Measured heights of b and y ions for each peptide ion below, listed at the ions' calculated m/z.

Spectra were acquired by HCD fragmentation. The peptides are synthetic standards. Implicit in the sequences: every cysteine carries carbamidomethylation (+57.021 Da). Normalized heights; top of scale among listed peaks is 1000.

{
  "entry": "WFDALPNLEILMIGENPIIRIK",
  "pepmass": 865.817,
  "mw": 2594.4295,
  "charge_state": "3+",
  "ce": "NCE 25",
  "data": [[982.07, 1000, "y17++"], [1131.65, 524, "y20++"], [1038.62, 151, "y18++"], [1205.18, 138, "y21++"], [1074.13, 127, "y19++"], [1039.63, 78, "y9"], [449.18, 71, "b3"], [334.15, 60, "b2"], [633.30, 56, "b5"], [1283.75, 46, "y11"], [147.11, 42, "y1"], [520.22, 39, "b4"], [1152.71, 39, "y10"], [739.52, 34, "y6"], [1396.83, 25, "y12"], [853.56, 21, "y7"]]
}

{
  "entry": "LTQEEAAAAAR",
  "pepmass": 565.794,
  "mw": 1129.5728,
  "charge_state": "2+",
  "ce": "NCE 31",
  "data": [[788.39, 1000, "y8"], [659.35, 713, "y7"], [530.30, 652, "y6"], [916.45, 604, "y9"], [459.27, 401, "y5"], [388.23, 346, "y4"], [215.14, 245, "b2"], [317.19, 207, "y3"], [175.12, 206, "y1"], [458.73, 197, "y9++"], [509.25, 167, "y10++"], [246.16, 163, "y2"], [1017.50, 132, "y10"]]
}

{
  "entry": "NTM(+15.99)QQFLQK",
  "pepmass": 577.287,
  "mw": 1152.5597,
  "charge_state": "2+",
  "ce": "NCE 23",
  "data": [[938.48, 1000, "y7"], [520.27, 887, "y8++"], [791.44, 842, "y6"], [535.32, 574, "y4"], [469.74, 563, "y7++"], [147.11, 517, "y1"], [275.17, 484, "y2"], [216.10, 446, "b2"], [663.38, 442, "y5"], [388.26, 413, "y3"], [619.25, 212, "b5"], [766.32, 210, "b6"], [363.13, 203, "b3"], [491.19, 165, "b4"], [879.40, 147, "b7"], [1007.46, 133, "b8"], [1039.52, 39, "y8"], [396.22, 13, "y6++"]]
}

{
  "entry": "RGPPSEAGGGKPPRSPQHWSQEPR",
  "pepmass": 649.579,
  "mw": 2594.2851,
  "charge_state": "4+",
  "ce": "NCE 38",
  "data": [[801.40, 1000, "y13++"], [802.38, 569, "y6"], [272.17, 563, "y2"], [624.31, 347, "b6"], [616.30, 313, "y5"], [866.41, 234, "b10"], [950.98, 186, "y17++"], [828.93, 175, "b17++"], [752.87, 134, "y12++"], [809.39, 127, "b9"], [897.46, 113, "b18++"], [695.35, 110, "b7"], [596.31, 102, "y15+++"], [752.37, 101, "b8"], [495.27, 97, "b5"], [994.51, 88, "b11"], [175.12, 78, "y1"], [986.50, 77, "y18++"], [529.27, 65, "y4"], [922.47, 65, "y16++"], [214.13, 60, "b2"], [939.44, 60, "y7"], [598.64, 57, "b18+++"], [775.38, 56, "b22+++"], [546.28, 50, "b12++"], [470.23, 49, "y7++"], [534.60, 49, "y13+++"], [311.18, 44, "b3"], [658.00, 35, "y18+++"], [893.96, 34, "y15++"], [626.30, 33, "y10++"], [401.21, 32, "y3"], [704.35, 32, "y11++"], [865.45, 31, "y14++"], [1164.55, 30, "y9"], [732.37, 28, "b21+++"], [615.32, 28, "y16+++"], [660.67, 25, "b19+++"], [634.32, 24, "y17+++"], [1251.59, 24, "y10"], [348.18, 22, "b7++"], [689.68, 19, "b20+++"], [672.86, 19, "b14++"], [1143.06, 15, "y21++"], [408.24, 13, "b4"], [312.66, 9, "b6++"], [332.17, 8, "b11+++"], [204.62, 8, "b4++"]]
}

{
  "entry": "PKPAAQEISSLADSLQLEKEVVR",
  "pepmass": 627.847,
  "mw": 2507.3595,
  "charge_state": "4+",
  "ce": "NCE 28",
  "data": [[837.46, 1000, "y15++"], [693.88, 828, "y12++"], [793.94, 423, "y14++"], [658.36, 301, "y11++"], [750.43, 264, "y13++"], [722.38, 239, "b7"], [361.70, 227, "b7++"], [418.24, 184, "b8++"], [226.15, 168, "b2"], [761.74, 157, "y21+++"], [600.85, 128, "y10++"], [505.27, 104, "b10++"], [894.00, 93, "y16++"], [835.47, 72, "b8"], [461.75, 70, "b9++"], [958.52, 68, "y17++"], [593.34, 50, "b6"], [922.50, 46, "b9"], [175.12, 43, "y1"], [759.44, 40, "y6"], [500.62, 37, "y13+++"], [872.52, 36, "y7"], [630.39, 35, "y5"], [1009.53, 33, "b10"], [465.28, 28, "b5"], [1000.58, 28, "y8"], [557.33, 28, "y9++"], [502.30, 27, "y4"], [561.81, 26, "b11++"], [558.64, 26, "y15+++"], [596.34, 25, "y16+++"], [297.17, 24, "b6++"], [500.79, 23, "y8++"], [373.26, 22, "y3"], [597.33, 22, "b12++"], [698.36, 19, "b14++"], [654.84, 15, "b13++"], [804.44, 15, "y22+++"], [274.19, 11, "y2"], [439.25, 11, "y11+++"], [529.63, 10, "y14+++"], [394.24, 10, "b4"], [1113.66, 10, "y9"], [1315.72, 10, "y11"], [1200.69, 8, "y10"], [436.76, 5, "y7++"]]
}

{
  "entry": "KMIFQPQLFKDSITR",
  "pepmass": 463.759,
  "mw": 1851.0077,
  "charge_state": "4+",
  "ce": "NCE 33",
  "data": [[591.31, 1000, "y5"], [602.84, 992, "y10++"], [520.30, 763, "b4"], [476.28, 679, "y4"], [373.23, 668, "b3"], [719.40, 608, "y6"], [866.47, 577, "y7"], [979.56, 486, "y8"], [276.17, 417, "y2"], [490.28, 404, "y8++"], [402.23, 379, "y10+++"], [433.74, 358, "y7++"], [360.21, 283, "y6++"], [648.35, 232, "b5"], [554.31, 227, "y9++"], [175.12, 223, "y1"], [389.25, 106, "y3"], [260.14, 105, "b2"], [745.41, 85, "b6"], [1107.62, 67, "y9"], [324.68, 29, "b5++"], [873.47, 14, "b7"], [260.65, 14, "b4++"], [238.65, 12, "y4++"]]
}

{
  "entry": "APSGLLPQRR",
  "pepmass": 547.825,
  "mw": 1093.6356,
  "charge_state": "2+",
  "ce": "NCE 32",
  "data": [[539.32, 1000, "b6"], [512.31, 497, "y9++"], [175.12, 415, "y1"], [556.33, 223, "y4"], [426.23, 122, "b5"], [920.53, 117, "b9"], [169.10, 114, "b2"], [463.78, 96, "y8++"], [926.55, 85, "y8"], [420.26, 79, "y7++"], [669.42, 54, "y5"], [313.15, 53, "b4"], [256.13, 44, "b3"], [335.21, 43, "y5++"], [839.52, 25, "y7"]]
}

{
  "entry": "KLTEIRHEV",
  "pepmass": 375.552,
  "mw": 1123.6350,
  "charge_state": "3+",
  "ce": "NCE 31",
  "data": [[883.46, 1000, "y7"], [782.42, 770, "y6"], [653.37, 638, "y5"], [442.24, 554, "y7++"], [118.09, 511, "y1"], [540.29, 379, "y4"], [384.19, 228, "y3"], [498.78, 200, "y8++"], [327.19, 164, "y5++"], [439.76, 161, "b7++"], [247.13, 106, "y2"]]
}

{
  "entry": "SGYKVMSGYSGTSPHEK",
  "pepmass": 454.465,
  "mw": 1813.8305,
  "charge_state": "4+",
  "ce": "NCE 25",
  "data": [[421.70, 1000, "y8++"], [810.38, 538, "b8"], [535.29, 527, "b5"], [842.40, 504, "y8"], [510.27, 480, "y4"], [575.26, 475, "y11++"], [755.37, 457, "y7"], [378.19, 421, "y7++"], [666.33, 373, "b6"], [597.30, 361, "y5"], [503.24, 342, "y9++"], [503.25, 342, "y14+++"], [145.06, 306, "b2"], [413.21, 264, "y3"], [576.61, 259, "y16+++"], [531.75, 256, "y10++"], [698.35, 236, "y6"], [557.60, 191, "y15+++"], [308.12, 145, "b3"], [335.83, 145, "y9+++"], [349.68, 127, "y6++"], [436.22, 120, "b4"], [753.36, 115, "b7"], [276.16, 112, "y2"], [640.78, 107, "y12++"], [281.47, 102, "y8+++"], [690.32, 93, "y13++"], [383.84, 88, "y11+++"], [973.44, 80, "b9"], [299.15, 78, "y5++"], [147.11, 75, "y1"], [255.64, 74, "y4++"], [333.67, 43, "b6++"], [754.36, 41, "y14++"], [377.18, 40, "b7++"], [1005.46, 27, "y9"]]
}

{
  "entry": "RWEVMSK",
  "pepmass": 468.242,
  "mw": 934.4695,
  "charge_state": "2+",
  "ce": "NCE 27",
  "data": [[702.34, 1000, "b5"], [147.11, 865, "y1"], [234.14, 825, "y2"], [789.37, 682, "b6"], [571.30, 610, "b4"], [472.23, 319, "b3"], [365.19, 190, "y3"], [464.25, 135, "y4"], [779.38, 107, "y6"], [286.15, 74, "b4++"]]
}

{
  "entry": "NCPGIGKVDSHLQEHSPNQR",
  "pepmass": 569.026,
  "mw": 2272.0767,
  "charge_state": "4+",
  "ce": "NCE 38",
  "data": [[514.27, 1000, "y4"], [601.31, 834, "y5"], [275.08, 656, "b2"], [175.12, 571, "y1"], [738.36, 508, "y6"], [995.47, 444, "y8"], [773.87, 415, "y13++"], [666.82, 403, "y11++"], [866.43, 392, "y15++"], [867.41, 371, "y7"], [724.34, 368, "y12++"], [667.01, 266, "y18+++"], [577.96, 263, "y15+++"], [554.78, 201, "y9++"], [634.66, 192, "y17+++"], [951.48, 182, "y17++"], [498.24, 159, "y8++"], [1108.55, 159, "y9"], [444.88, 146, "y11+++"], [257.64, 142, "y4++"]]
}

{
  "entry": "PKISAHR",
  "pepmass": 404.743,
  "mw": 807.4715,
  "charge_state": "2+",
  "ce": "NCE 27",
  "data": [[583.33, 1000, "y5"], [470.25, 441, "y4"], [226.15, 299, "b2"], [356.22, 227, "y6++"], [711.43, 211, "y6"], [339.24, 140, "b3"], [175.12, 96, "y1"], [383.21, 48, "y3"], [312.18, 24, "y2"], [634.37, 19, "b6"], [292.17, 12, "y5++"], [426.27, 7, "b4"], [497.31, 6, "b5"], [317.69, 2, "b6++"]]
}

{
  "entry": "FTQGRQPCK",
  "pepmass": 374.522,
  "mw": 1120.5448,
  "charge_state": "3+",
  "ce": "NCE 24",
  "data": [[487.75, 1000, "y8++"], [437.22, 432, "y7++"], [373.19, 134, "y6++"], [745.38, 100, "y6"], [147.11, 74, "y1"], [249.12, 57, "b2"], [404.20, 56, "y3"], [307.14, 19, "y2"], [408.21, 18, "b7++"], [718.36, 14, "b6"]]
}

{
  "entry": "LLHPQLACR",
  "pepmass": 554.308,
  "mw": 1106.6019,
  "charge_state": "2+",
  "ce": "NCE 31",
  "data": [[744.38, 1000, "y6"], [441.22, 402, "y7++"], [364.23, 362, "b3"], [372.69, 139, "y6++"], [881.44, 83, "y7"], [175.12, 42, "y1"], [647.33, 41, "y5"], [519.27, 39, "y4"], [497.77, 20, "y8++"], [406.19, 20, "y3"], [227.18, 15, "b2"], [773.47, 6, "b7"]]
}